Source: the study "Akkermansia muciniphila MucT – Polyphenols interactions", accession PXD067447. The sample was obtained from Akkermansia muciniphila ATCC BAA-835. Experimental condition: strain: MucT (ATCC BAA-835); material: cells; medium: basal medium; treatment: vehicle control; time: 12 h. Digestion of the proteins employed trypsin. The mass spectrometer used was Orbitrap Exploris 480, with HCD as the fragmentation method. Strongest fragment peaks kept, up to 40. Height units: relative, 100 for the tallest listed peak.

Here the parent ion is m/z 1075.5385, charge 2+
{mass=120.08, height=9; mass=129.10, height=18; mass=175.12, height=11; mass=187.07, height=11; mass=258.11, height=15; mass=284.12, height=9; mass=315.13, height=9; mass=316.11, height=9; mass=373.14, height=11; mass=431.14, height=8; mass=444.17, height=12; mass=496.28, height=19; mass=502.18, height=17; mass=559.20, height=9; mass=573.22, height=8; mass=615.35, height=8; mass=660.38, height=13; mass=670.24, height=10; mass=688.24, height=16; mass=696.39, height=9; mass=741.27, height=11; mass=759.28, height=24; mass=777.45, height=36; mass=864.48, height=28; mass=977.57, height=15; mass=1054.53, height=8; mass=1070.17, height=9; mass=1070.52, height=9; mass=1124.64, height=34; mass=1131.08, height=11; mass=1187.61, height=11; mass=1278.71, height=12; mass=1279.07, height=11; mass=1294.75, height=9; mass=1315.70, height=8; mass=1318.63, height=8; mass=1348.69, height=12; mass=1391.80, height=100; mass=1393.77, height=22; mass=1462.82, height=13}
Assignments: F immonium at 120.08, y1-H2O+ at 129.10, b2+ at 187.07, b3+ at 258.11, b4+ at 315.13, int. DEA at 316.11, int. AGED at 373.14, int. GEDE at 431.14, b5+ at 444.17, y4+ at 496.28, b6+ at 559.20, int. PGIFLS at 615.35, b7-H2O+ at 670.24, b7+ at 688.24, b8-H2O+ at 741.27, b8+ at 759.28, y7+ at 777.45, y8+ at 864.48, y9+ at 977.57, y10+ at 1124.64, y12+ at 1294.75, y13+ at 1391.80, y14+ at 1462.82
Peptide call: DAAGEDEAPGIFLSPAITFTK
Match probability: 0.99
PTMs: none | Calculated mass: 2149.0579 Da | Error: +2.1 ppm | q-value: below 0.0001 | Source protein: LicD family protein (Amuc_1746, B2UMK8) | Organism: Akkermansia muciniphila | Order not shown by the fragments: D1-A2, G10-I11, P15-I17, T18-K21